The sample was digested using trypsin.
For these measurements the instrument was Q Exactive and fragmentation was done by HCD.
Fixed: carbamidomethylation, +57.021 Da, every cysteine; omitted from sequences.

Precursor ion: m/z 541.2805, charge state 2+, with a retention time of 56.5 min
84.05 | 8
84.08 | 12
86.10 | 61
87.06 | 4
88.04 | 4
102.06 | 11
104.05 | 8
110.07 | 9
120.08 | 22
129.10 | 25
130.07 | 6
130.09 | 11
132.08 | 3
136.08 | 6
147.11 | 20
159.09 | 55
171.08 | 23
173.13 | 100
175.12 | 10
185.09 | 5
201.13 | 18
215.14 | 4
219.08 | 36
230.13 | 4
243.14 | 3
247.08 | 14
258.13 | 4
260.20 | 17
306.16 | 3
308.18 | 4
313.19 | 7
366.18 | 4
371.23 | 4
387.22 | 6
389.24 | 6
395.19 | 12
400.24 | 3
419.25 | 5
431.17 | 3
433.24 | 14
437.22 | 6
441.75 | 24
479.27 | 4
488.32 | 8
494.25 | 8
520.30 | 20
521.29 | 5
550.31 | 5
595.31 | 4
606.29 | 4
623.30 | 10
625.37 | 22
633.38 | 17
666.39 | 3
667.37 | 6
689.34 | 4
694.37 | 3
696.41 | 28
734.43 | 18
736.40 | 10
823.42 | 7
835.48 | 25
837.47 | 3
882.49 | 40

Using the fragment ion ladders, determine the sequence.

A neutral mass of 1080.546 Da follows from the precursor at m/z 541.2805 with charge 2+.

Start at 19.018 (water plus a proton) and follow the y series from the C-terminus:
y1 175.12: +156.10 = R
y2 306.16: +131.04 = M
y3 419.25: +113.09 = L/I
y4 520.30: +101.05 = T
y5 633.38: +113.08 = L/I
y6 734.43: +101.05 = T
y7 835.48: +101.05 = T
Beyond the last y ion, up to the whole peptide (MH+): 246.07 = possibly D + M (order not shown)

Reading, N- to C-terminus: <246.07>TTLTLMR (unresolved stretches are given as masses). Mass does not tell L from I, so L stands for either.

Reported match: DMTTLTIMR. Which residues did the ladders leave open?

246.07 Da is DM, whose residues add up to 246.067.
Its calculated mass is 1080.531 Da, and the precursor gives 1080.546.

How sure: 99%
Interpreted peaks:
86.10: immonium L/I
219.08: a2
835.48: y7
520.30: y4
734.43: y6
633.38: y5
247.08: b2
175.12: y1
104.05: immonium M
419.25: y3
88.04: a1
306.16: y2